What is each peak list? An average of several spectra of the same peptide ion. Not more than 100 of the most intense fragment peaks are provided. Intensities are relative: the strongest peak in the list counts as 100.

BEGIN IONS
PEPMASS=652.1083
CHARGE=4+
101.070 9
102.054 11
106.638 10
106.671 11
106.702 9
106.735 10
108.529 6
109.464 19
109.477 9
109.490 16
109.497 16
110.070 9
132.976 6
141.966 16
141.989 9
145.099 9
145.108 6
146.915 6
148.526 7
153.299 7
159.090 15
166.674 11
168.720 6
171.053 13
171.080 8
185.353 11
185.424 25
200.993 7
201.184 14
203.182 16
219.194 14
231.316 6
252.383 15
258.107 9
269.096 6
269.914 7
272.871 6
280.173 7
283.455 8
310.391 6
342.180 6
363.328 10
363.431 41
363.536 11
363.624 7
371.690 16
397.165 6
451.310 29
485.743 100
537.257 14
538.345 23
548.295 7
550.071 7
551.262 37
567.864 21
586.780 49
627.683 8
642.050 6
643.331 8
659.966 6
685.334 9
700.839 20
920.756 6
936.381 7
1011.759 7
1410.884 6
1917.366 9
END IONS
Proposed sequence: [iTRAQ8plex]-QDHGLDMALDQELIALSK[iTRAQ8plex] (confidence 99%)
Modified residues: an iTRAQ 8-plex tag on the N-terminus and an iTRAQ 8-plex tag on K18; Chemical formula: C99[13C]14H189N29[15N]2O36S; Monoisotopic mass: 2604.4043 Da; Intensity explained: 36%
Matched peaks: 101.070 is immonium Q | 102.054 is immonium E | 110.070 is immonium H | 371.690 is b(4)^2 | 451.310 is y(1) | 485.743 is b(6)^2 | 538.345 is y(2) | 548.295 is b(2) | 551.262 is b(7)^2 | 586.780 is b(8)^2 | 643.331 is b(9)^2 | 700.839 is b(10)^2

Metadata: organism=Arabidopsis thaliana. Fragmentation used: HCD.